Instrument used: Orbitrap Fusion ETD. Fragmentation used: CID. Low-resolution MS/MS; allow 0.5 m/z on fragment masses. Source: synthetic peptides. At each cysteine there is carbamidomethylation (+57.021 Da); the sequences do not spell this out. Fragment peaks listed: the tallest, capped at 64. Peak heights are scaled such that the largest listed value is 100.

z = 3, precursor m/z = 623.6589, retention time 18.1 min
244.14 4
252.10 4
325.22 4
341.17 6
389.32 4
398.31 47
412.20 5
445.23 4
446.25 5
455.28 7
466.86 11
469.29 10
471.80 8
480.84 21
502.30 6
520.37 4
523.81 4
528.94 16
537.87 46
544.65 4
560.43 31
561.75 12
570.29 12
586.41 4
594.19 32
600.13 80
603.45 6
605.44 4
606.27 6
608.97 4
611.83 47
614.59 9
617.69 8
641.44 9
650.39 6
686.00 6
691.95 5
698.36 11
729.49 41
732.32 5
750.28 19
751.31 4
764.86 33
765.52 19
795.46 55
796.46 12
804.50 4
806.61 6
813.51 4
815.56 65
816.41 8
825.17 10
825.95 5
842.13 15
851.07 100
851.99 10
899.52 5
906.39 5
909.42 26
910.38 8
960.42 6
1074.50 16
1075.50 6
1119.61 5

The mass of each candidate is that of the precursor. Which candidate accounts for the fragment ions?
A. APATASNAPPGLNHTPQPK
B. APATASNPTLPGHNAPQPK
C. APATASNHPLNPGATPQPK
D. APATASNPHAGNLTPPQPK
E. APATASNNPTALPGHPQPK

It's C: APATASNHPLNPGATPQPK. Matched b and y ions: 14 for A, 11 for B, 28 for C, 11 for D and 12 for E.

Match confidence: 99%
Annotation: 244.14 y2 +PK, 469.29 y4 +PQ, 570.29 y5 +T, 698.36 y7 +GA, 795.46 y8 +P, 398.31 y8^2+, 909.42 y9 +N, 455.28 y9^2+, 1119.61 y11 +PL, 560.43 y11^2+, 686.00 y13^2+ +NH, 729.49 y14^2+ +S, 764.86 y15^2+ +A, 815.56 y16^2+ +T, 851.07 y17^2+ +A, 899.52 y18^2+ +P, 600.13 y18^3+, 341.17 b4, 412.20 b5 +A, 750.28 b8 +SNH, 960.42 b10 +PL, 480.84 b10^2+, 1074.50 b11 +N, 537.87 b11^2+, 586.41 b12^2+ +P, 614.59 b13^2+ +G, 650.39 b14^2+ +A, 813.51 b17^2+ +TPQ, 446.25 y9-H2O^2+, 842.13 y17-H2O^2+, 732.32 b8-H2O, 528.94 b11-H2O^2+, 641.44 y6 or b14-H2O^2+, 617.69 prec-H2O^3+, 751.31 b8 isotope, 796.46 y8 isotope, 910.38 y9 isotope, 1075.50 b11 isotope